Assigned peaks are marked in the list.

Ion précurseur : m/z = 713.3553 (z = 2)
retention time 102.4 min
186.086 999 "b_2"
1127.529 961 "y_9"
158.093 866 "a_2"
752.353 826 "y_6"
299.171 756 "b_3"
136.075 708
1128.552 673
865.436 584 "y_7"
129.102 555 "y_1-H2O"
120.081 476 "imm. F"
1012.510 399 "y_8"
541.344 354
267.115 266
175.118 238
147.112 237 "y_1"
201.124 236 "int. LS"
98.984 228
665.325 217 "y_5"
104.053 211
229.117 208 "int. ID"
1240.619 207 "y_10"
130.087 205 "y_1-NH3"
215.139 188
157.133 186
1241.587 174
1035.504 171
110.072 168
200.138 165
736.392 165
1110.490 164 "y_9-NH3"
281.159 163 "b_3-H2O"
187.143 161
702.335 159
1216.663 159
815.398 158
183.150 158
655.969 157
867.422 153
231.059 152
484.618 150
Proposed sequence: NAIDFLSNEQFK (almost certain)
Modifications: none
Intensity explained: 60%
Bond coverage: 7 of 11
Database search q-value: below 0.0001

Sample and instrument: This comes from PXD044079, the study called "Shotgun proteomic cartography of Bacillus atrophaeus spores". The sample was taken from Bacillus atrophaeus ATCC 9372. Sample details: strain: ATCC 9372; material: spores; extract: SDS-PAGE single band, trypsin digest. Cleaved with trypsin. The instrument used was Q Exactive HF.